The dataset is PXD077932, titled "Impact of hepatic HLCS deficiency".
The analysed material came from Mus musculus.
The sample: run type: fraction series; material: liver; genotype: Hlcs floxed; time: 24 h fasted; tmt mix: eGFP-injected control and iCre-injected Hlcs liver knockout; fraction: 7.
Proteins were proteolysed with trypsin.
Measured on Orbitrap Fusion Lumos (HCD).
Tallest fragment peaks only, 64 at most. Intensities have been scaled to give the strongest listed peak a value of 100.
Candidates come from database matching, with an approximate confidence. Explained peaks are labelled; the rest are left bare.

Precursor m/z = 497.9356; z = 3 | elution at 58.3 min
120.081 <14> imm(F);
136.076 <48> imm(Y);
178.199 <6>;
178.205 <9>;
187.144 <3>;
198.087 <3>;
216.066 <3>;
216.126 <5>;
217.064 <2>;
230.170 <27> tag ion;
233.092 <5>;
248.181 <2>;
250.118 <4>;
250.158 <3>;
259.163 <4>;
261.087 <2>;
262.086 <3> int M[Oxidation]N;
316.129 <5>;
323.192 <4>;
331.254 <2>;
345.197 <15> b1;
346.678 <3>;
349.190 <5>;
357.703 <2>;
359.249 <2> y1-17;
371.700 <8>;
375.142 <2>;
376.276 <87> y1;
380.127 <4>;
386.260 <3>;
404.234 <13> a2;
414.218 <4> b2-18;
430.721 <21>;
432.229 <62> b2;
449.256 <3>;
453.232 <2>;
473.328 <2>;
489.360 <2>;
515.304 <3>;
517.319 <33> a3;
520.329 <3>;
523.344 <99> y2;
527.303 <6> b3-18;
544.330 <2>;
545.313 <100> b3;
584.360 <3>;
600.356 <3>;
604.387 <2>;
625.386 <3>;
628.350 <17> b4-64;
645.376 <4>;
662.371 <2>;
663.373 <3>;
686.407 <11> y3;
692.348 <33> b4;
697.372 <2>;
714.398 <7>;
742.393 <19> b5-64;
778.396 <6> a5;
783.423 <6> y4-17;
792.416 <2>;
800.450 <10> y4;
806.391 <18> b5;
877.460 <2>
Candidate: [TMT6plex]-DSIM[Oxidation]NYFK[TMT6plex] (99%)
Calculated mass: 1490.7845 Da | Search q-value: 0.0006 | Protein match: Peroxisomal carnitine O-octanoyltransferase (Crot, Q9DC50) | Position in protein: 174-181 | Protein's organism: Mus musculus | Order not fixed by the main ion series: none